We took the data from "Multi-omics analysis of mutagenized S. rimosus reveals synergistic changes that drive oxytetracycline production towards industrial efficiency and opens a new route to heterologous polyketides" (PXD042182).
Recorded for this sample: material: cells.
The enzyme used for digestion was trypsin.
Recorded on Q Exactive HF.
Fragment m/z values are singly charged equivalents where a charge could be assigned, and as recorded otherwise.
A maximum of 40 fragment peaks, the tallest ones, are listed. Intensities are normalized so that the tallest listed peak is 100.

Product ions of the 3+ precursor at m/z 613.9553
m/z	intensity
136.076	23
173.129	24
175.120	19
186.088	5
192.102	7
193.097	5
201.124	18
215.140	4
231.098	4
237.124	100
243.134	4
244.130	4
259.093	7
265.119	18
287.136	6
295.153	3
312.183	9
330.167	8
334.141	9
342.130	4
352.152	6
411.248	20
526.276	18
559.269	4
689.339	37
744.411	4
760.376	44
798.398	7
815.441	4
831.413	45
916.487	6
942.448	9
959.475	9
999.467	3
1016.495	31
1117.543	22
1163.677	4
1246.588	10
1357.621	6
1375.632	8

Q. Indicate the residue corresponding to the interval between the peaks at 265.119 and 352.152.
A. A gap of 87.033 fits serine (S), residue mass 87.032.

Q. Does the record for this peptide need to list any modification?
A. No, there is none to report.

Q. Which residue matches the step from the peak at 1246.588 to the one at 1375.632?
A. That is a gap of 129.044, so it matches glutamate (E) (residue mass 129.043).

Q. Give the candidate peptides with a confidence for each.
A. TYSLEETGQAAYDVHR, 99%

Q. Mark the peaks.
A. 175.120 -> y1 | 411.248 -> y3 | 526.276 -> y4 | 689.339 -> y5 | 760.376 -> y6 | 831.413 -> y7 | 959.475 -> y8 | 1016.495 -> y9 | 1117.543 -> y10 | 1246.588 -> y11 | 1375.632 -> y12 | 265.119 -> b2 | 352.152 -> b3 | 295.153 -> y2-NH3 | 942.448 -> y8-NH3 | 999.467 -> y9-NH3 | 1357.621 -> y12-H2O | 334.141 -> b3-H2O | 237.124 -> a2 | 173.129 -> internal SL-CO | 186.088 -> internal GQ | 201.124 -> internal SL | 215.140 -> internal LE-CO | 231.098 -> internal ET | 243.134 -> internal LE | 259.093 -> internal EE | 287.136 -> internal TGQ | 330.167 -> internal SLE | 136.076 -> immonium Y

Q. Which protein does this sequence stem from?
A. Crotonyl-CoA reductase (ccr, A0ABY3YVC1), residues 391 to 406.